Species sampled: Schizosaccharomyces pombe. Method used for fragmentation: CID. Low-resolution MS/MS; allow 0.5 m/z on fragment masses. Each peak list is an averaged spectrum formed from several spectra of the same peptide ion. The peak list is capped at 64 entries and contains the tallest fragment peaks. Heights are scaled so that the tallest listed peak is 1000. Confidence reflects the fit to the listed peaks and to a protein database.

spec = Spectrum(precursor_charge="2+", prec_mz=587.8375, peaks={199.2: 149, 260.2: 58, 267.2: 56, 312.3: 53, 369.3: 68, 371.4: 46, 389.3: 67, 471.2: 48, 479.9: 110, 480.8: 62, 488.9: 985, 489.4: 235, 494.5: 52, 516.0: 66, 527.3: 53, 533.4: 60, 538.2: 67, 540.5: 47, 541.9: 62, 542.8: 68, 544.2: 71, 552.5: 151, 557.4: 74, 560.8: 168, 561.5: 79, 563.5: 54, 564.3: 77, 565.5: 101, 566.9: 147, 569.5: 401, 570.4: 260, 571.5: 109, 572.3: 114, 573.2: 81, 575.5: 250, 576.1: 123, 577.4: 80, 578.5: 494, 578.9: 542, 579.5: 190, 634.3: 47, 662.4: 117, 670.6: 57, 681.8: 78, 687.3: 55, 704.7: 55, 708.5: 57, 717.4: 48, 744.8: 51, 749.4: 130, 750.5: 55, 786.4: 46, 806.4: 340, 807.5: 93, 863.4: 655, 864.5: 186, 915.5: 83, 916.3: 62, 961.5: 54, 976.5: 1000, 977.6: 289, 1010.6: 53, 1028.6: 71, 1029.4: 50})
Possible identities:
- VVIGGSSSVEIK - 99%
Modifications: none | Calculated monoisotopic mass: 1173.6605 Da | Share of listed intensity explained: 59% | Protein match: Uncharacterized protein C962.01 (SPCC962.01, O14065)
Fragment matches: 199.2 (b2) | 260.2 (y2) | 312.3 (b3) | 369.3 (b4) | 389.3 (y3) | 471.2 (y4-17) | 479.9 (y10-18^2) | 488.9 (y10^2) | 557.4 (y5-18) | 572.3 (a7) | 575.5 (y5) | 578.9 (precursor-18^2) | 662.4 (y6) | 687.3 (b8) | 749.4 (y7) | 750.5 (y7 13C) | 786.4 (b9) | 806.4 (y8) | 807.5 (y8 13C) | 863.4 (y9) | 864.5 (y9 13C) | 915.5 (b10) | 976.5 (y10) | 977.6 (y10 13C) | 1010.6 (b11-18) | 1028.6 (b11) | 1029.4 (b11 13C)